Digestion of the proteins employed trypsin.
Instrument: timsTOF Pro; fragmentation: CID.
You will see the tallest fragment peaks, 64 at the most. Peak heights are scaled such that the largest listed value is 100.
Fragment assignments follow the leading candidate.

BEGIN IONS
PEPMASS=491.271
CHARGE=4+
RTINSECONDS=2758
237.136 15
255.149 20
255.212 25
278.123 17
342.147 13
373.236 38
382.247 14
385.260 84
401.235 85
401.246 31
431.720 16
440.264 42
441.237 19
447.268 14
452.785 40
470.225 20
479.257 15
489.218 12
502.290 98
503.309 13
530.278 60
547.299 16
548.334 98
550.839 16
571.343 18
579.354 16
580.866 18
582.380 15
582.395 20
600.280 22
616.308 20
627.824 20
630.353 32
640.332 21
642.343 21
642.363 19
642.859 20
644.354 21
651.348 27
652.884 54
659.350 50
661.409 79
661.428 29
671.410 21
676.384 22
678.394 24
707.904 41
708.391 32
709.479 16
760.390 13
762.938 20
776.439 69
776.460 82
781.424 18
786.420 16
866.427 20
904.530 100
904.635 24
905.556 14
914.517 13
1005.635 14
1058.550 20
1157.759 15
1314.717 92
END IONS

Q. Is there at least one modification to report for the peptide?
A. No.

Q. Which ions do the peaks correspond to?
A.
385.260,y3 +LPR
548.334,y4 +Y
661.409,y5 +I
776.439,y6 +D
904.530,y7 +K
550.839,y9^2 +PV
579.354,y10^2 +G
652.884,y11^2 +F
781.424,y13^2 +EQ
401.235,b3 +RPF
530.278,b4 +E
431.720,b7^2 +QFG
1058.550,b9 +PV
651.348,b11^2 +KD
255.149,y2-NH3
644.354,y11-NH3^2
707.904,y12-H2O^2
708.391,y12-NH3^2
237.136,b2-NH3
640.332,b5-H2O
642.343,b11-H2O^2
373.236,a3
382.247,internal GPVK

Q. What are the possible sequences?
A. RPFEQFGPVKDIYLPR (prob. 99%)

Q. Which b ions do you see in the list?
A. b3, b4, b7, b9 and b11.